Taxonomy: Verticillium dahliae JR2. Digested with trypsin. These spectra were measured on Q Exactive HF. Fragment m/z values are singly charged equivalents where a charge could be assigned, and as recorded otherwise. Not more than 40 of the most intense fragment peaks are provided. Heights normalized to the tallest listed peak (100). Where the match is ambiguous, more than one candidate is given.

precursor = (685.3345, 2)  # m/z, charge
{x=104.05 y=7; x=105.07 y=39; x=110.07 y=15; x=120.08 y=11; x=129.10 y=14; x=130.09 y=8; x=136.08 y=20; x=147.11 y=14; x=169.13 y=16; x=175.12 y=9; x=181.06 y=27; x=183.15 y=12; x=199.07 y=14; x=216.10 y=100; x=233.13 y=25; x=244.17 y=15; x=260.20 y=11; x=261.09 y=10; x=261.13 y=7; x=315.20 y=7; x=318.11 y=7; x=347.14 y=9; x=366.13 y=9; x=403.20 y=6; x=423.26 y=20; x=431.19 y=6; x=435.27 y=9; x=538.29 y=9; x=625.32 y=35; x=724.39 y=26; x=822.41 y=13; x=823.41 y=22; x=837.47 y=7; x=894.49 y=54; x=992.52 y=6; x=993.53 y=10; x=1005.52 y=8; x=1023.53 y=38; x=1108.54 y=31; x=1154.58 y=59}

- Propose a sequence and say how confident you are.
  SQMEGLVSDYLK (confidence 99%)

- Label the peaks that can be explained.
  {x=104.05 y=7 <imm. M>; x=105.07 y=39 <?>; x=110.07 y=15 <?>; x=120.08 y=11 <?>; x=129.10 y=14 <y1-H2O+>; x=130.09 y=8 <y1-NH3+>; x=136.08 y=20 <imm. Y>; x=147.11 y=14 <y1+>; x=169.13 y=16 <?>; x=175.12 y=9 <?>; x=181.06 y=27 <?>; x=183.15 y=12 <?>; x=199.07 y=14 <b2-NH3+>; x=216.10 y=100 <b2+>; x=233.13 y=25 <?>; x=244.17 y=15 <?>; x=260.20 y=11 <y2+>; x=261.09 y=10 <internal-ME>; x=261.13 y=7 <?>; x=315.20 y=7 <?>; x=318.11 y=7 <internal-MEG>; x=347.14 y=9 <b3+>; x=366.13 y=9 <internal-SDY>; x=403.20 y=6 <?>; x=423.26 y=20 <y3+>; x=431.19 y=6 <internal-MEGL>; x=435.27 y=9 <?>; x=538.29 y=9 <y4+>; x=625.32 y=35 <y5+>; x=724.39 y=26 <y6+>; x=822.41 y=13 <?>; x=823.41 y=22 <?>; x=837.47 y=7 <y7+>; x=894.49 y=54 <y8+>; x=992.52 y=6 <?>; x=993.53 y=10 <?>; x=1005.52 y=8 <y9-H2O+>; x=1023.53 y=38 <y9+>; x=1108.54 y=31 <?>; x=1154.58 y=59 <y10+>}

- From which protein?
  S-(hydroxymethyl)glutathione dehydrogenase (BJF96_g2652, A0A2J8FS23), residues 331 to 342.

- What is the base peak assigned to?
  m/z: 216.10 | Ion: b2+ | Description: the first 2 residues (SQ), charge 1+

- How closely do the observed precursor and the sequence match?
  The calculated m/z comes out at 685.3370, for an error of -3.7 ppm.

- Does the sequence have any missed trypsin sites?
  There are none.